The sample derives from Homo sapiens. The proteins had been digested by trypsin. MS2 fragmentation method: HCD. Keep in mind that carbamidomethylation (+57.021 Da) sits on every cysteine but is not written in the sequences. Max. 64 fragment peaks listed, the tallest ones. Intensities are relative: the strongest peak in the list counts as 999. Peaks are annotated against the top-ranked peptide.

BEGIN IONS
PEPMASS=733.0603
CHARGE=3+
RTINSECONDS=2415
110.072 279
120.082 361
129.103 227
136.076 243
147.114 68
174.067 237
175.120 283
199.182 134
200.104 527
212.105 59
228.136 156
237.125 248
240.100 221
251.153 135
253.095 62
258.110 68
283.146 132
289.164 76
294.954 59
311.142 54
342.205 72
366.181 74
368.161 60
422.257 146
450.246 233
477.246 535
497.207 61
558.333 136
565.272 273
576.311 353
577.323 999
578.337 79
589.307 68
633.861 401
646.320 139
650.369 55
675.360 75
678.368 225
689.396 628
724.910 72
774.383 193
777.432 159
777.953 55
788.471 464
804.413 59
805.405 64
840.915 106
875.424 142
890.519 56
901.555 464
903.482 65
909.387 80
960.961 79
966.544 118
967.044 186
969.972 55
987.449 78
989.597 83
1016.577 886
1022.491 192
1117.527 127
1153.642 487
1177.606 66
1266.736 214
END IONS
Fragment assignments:
- y1 +R, 175.12
- y5, 477.25
- y6 +V, 576.31
- y7 +L, 689.40
- y8 +V, 788.47
- y9 +I, 901.56
- y10 +D, 1016.58
- y11 +H, 1153.64
- y11++, 577.32
- y12 +I, 1266.74
- y12++, 633.86
- y14-NH3++, 724.91
- int IH, 251.15
- int HD, 253.10
- int IHD, 366.18
- imm. H, 110.07
Plausible peptides:
- (+43.01)-DAKMDKAKIHDIVLVGGSTR - 0.90
Modified residues: carbamylation on the N-terminus
Molecular formula: C93H161N29O30S
Intensity explained: 50%
Protein match: Heat shock 70 kDa protein 1-like (HSPA1L, P34931)
Protein positions: 325-344
Species: Homo sapiens
Observed mass: 2196.159 Da
Order taken from the database: D1-K8, G16-T19